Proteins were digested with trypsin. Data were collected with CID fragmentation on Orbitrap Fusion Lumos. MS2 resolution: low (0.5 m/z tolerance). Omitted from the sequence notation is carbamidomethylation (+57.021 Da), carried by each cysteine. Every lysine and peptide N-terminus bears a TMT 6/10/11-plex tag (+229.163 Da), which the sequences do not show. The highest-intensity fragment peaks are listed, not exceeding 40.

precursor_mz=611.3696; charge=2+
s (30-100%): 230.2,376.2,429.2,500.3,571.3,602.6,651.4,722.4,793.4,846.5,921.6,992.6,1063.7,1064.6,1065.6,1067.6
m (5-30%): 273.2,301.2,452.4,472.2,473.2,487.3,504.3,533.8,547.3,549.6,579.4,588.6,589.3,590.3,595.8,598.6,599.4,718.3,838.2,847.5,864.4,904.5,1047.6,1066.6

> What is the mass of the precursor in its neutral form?
Computed: 1220.725 Da. Method: (m/z − 1.00728) × 2.

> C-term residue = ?
K, that is, lysine.

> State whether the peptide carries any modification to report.
No reportable modification.

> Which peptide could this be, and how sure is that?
{"AQAAFQK": "99%"}

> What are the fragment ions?
273.2  a1
301.2  b1
376.2  y1
429.2  b2
472.2  a3
487.3  y2-NH3
500.3  b3
504.3  y2
571.3  b4
602.6  precursor-H2O++
651.4  y3
718.3  b5
722.4  y4
793.4  y5
846.5  b6
847.5  b6 iso1
904.5  y6-NH3
921.6  y6